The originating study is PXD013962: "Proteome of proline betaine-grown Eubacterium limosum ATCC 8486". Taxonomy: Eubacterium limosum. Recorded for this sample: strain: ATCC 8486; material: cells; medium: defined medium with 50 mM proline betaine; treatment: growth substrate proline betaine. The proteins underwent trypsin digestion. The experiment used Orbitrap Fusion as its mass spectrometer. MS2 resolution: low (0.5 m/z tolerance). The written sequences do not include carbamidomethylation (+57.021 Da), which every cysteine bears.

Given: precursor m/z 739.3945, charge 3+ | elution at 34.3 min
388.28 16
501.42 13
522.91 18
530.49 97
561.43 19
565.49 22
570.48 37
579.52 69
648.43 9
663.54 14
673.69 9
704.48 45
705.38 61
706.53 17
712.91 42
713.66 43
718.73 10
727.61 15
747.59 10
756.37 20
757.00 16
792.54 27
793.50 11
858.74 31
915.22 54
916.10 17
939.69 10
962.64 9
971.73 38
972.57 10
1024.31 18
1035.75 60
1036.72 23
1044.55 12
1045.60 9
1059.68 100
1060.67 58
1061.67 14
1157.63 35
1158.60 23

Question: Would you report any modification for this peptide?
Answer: None.

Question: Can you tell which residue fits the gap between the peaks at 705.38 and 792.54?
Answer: Difference 87.16, in line with serine (S) (residue mass 87.03).

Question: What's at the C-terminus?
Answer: K, lysine.

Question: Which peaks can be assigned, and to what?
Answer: 388.28 y3, 501.42 y4, 648.43 y5, 705.38 y6, 792.54 y7, 962.64 y9, 1059.68 y10, 530.49 y10++, 1044.55 b11, 522.91 b11++, 1157.63 b12, 579.52 b12++, 663.54 b14++, 712.91 b15++, 756.37 b16++, 858.74 b18++, 915.22 b19++, 971.73 b20++, 1035.75 b21++, 570.48 b12-H2O++, 747.59 b16-H2O++, 706.53 y6 13C, 793.50 y7 13C, 1045.60 b11 13C, 1060.67 y10 13C, 1158.60 b12 13C

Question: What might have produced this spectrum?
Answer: AHASTAGVADYLPAVSGFLIQK 0.99

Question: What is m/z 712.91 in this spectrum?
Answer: m/z 712.91, ion b15++, the first 15 residues (AHASTAGVADYLPAV), charge 2+.

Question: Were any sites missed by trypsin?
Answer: No site was missed.

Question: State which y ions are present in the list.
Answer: y3, y4, y5, y6, y7, y9 and y10.

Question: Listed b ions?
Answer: b11, b12, b14, b15, b16, b18, b19, b20 and b21.